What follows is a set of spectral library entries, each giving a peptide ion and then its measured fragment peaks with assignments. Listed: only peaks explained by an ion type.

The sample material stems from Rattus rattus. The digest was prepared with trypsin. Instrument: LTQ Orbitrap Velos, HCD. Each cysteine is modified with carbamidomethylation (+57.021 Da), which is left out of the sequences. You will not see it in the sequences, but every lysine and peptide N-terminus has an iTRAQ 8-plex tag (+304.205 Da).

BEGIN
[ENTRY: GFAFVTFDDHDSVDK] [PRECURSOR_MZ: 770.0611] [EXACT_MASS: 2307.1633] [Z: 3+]
mz;Intensity;label
110.0714;95;Imm-H
201.1253;5;internal VT
221.1281;7;internal TF-CO
225.0987;13;internal DH-CO
249.1231;5;internal TF
253.0933;43;internal DH
305.2097;23;cleaved tag
340.1255;6;internal HDS
362.2307;33;b1
364.1517;6;internal TFD
368.1202;20;internal DDH
451.3148;100;y1
455.1526;4;internal DHDS
481.3045;23;a2
483.1439;8;internal DDHD
502.7680;15;y6++
509.2996;46;b2
552.3427;9;a3
560.2841;10;y7++
566.3419;46;y2
580.3361;78;b3
665.4103;20;y3
699.4108;21;a4
721.3583;5;b10++
721.8480;6;b10++ M+1
727.4046;92;b4
741.8562;7;y10++
752.4419;49;y4
764.0573;7;prec-H2O+++
778.8690;30;b11++
798.4765;7;a5
813.3809;17;b12-H2O++
822.3829;12;b12++
826.4731;51;b5
849.4673;4;y5-H2O
867.4696;46;y5
909.5116;19;b6-H2O
927.5225;19;b6
929.4185;7;b14++
1004.5266;10;y6
1119.5607;4;y7
1189.6199;12;b8
1304.6373;11;b9
END
Match confidence: 99%

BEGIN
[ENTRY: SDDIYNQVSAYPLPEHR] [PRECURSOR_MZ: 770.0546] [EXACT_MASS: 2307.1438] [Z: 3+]
mz;Intensity;label
101.0713;6;Imm-Q
110.0716;12;Imm-H
136.0760;78;Imm-Y
158.0926;3;y1-NH3
175.1195;21;y1
183.1497;11;internal PL-CO
211.1446;5;internal PL
227.1030;2;internal PE
243.1094;8;internal NQ
249.0986;2;internal EH-H2O
261.1255;2;y4-NH3++
267.1103;2;internal EH
269.6404;2;y4++
278.1128;10;internal YN
294.1681;3;y2-H2O
295.1533;8;y2-NH3
305.2110;2;cleaved tag
312.1785;26;y2
346.1524;2;internal PEH-H2O
364.1621;6;internal PEH
392.2419;6;b1
406.1747;3;internal YNQ
437.2419;1;internal PLPE
441.2200;2;y3
489.2595;1;b2-H2O
507.2697;15;b2
521.2475;13;y4-NH3
538.2743;24;y4
574.3008;2;internal PLPEH
604.2860;5;b3-H2O
622.2972;100;b3
634.3310;2;y5-NH3
651.3590;4;y5
707.3870;7;a4
717.3672;2;b4-H2O
731.3866;5;y6-NH3
735.3812;55;b4
748.4122;34;y6
870.4510;5;a5
898.4445;19;b5
911.4761;6;y7
982.5139;6;y8
984.5015;1;a6
1012.4883;9;b6
1069.5459;15;y9
1140.5488;4;b7
1168.6163;3;y10
END
Match confidence: 99%

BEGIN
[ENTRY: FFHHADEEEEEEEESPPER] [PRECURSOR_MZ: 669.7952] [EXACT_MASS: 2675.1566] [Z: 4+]
mz;Intensity;label
102.0551;71;Imm-E
110.0715;14;Imm-H
175.1194;39;y1
249.6372;37;y4++
305.2108;13;cleaved tag
370.1246;14;internal EEE-H2O
388.1345;15;internal EEE
401.2148;47;y3
437.2336;18;b4++
452.2774;20;b1
472.7541;15;b5++
498.2672;94;y4
530.2683;35;b6++
585.3003;81;y5
594.7893;40;b7++
599.3493;12;b2
659.3113;51;b8++
659.8119;61;b8++ M+1
660.3036;13;b8++ M+2
696.3336;30;y6-H2O
714.3420;51;y6
723.8311;80;b9++
724.3323;86;b9++ M+1
736.4042;24;b3
788.3538;79;b10++
788.8542;100;b10++ M+1
825.3741;24;y7-H2O
843.3813;27;y7
843.8585;9;b11-H2O++
852.8714;68;b11++
873.4681;10;b4
917.4044;28;b12++
972.4245;11;y8
981.9160;12;b13++
982.4136;18;b13++ M+1
END
Match confidence: 99%

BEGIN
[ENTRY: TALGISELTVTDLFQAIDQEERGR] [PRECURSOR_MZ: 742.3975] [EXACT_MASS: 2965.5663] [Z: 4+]
mz;Intensity;label
102.0551;7;Imm-E
173.1284;7;internal IS-CO
183.1129;3;internal IS-H2O
189.0872;4;internal SE-CO
197.1286;3;internal LT-H2O
199.0717;6;internal SE-H2O
201.1240;5;internal IS
215.1391;4;internal LT
217.0820;13;internal SE
232.1403;3;y2
240.1345;8;internal GIS-H2O
258.1450;2;internal GIS
305.2096;2;cleaved tag
312.1549;2;internal ISE-H2O
330.1656;5;internal ISE
387.6962;6;y6++
388.2427;7;y3
406.2580;8;b1
415.2567;12;internal LTVT
431.2121;2;internal SELT
449.2995;2;a2
459.2841;4;b2-H2O
477.2950;27;b2
517.2841;4;y4
537.2698;3;y9++
562.3884;3;a3
590.3793;29;b3
601.3016;4;y10++
629.3925;3;b4-H2O
647.4005;90;b4
674.8354;12;y11++
731.3753;35;y12++
738.1406;2;prec-NH3++++
756.3774;2;y6-H2O
757.3644;3;y6-NH3
760.4842;36;b5
774.3860;24;y6
788.8894;29;y13++
789.3906;32;y13++ M+1
829.5051;14;b6-H2O
830.9051;3;y14-NH3++
831.4191;2;y14-NH3++ M+1
839.4127;74;y14++
847.5160;10;b6
872.3776;4;y7-NH3
880.4389;3;y15-NH3++
888.9479;44;y15++
889.4487;55;y15++ M+1
930.4620;5;y16-H2O++
930.9661;7;y16-NH3++
939.4706;76;y16++
939.9730;100;y16++ M+1
948.5593;2;a7
958.5489;9;b7-H2O
976.5602;36;b7
985.4620;2;y8-NH3
987.0110;7;y17-H2O++
987.5049;10;y17-NH3++
996.0146;25;y17++
996.5145;34;y17++ M+1
1051.5299;5;y18-H2O++
1056.5035;3;y9-NH3
1060.5369;8;y18++
1061.0367;14;y18++ M+1
1089.6544;4;b8
1095.0471;7;y19-H2O++
1104.0499;17;y19++
1104.5525;31;y19++ M+1
1172.6860;5;b9-H2O
END
Match confidence: 99%

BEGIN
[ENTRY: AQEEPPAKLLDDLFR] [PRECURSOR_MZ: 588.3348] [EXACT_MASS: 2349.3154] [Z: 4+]
mz;Intensity;label
101.0709;11;Imm-Q
102.0550;40;Imm-E
158.0924;5;y1-NH3
169.0970;5;internal PA
175.1191;28;y1
240.0969;4;internal QE-H2O
241.0820;26;internal EE-H2O
258.1074;7;internal QE
259.0926;9;internal EE
266.1508;5;internal PPA
305.1609;7;y2-NH3
305.2095;29;cleaved tag
322.1880;6;y2
344.1452;5;internal LDD
348.2511;7;a1
376.2469;100;b1
435.2713;44;y3
476.3095;12;a2
497.9651;6;y10+++
504.3051;62;b2
530.3157;22;y11+++
550.2978;40;y4
601.3945;7;internal PAK
605.3545;14;a3
616.3178;5;b3-NH3
633.3489;69;b3
662.3989;12;y8++
665.3253;30;y5
697.9170;14;y9++
734.3954;12;a4
746.4451;51;y10++
762.3894;41;b4
778.4092;31;y6
794.9717;55;y11++
891.4946;27;y7
924.0071;4;y13++
942.5936;4;internal PAKLLD
END
Match confidence: 99%

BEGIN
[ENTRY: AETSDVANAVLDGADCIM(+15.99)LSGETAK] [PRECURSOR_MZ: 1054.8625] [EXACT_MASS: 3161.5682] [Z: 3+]
mz;Intensity;label
359.1219;10;internal DGAD
376.2477;27;b1
421.1528;11;internal CIM(+15.99)
451.3148;60;y1
505.2903;32;b2
522.3531;34;y2
606.3384;16;b3
623.3970;45;y3
752.4459;15;y4
808.3948;100;b5
878.4821;11;y6-H2O
896.4954;78;y6
907.4617;73;b6
978.5020;57;b7
1009.5794;30;y7
1163.5809;45;b9
1262.6453;19;b10
1263.6696;12;b10 M+1
END
Match confidence: 99%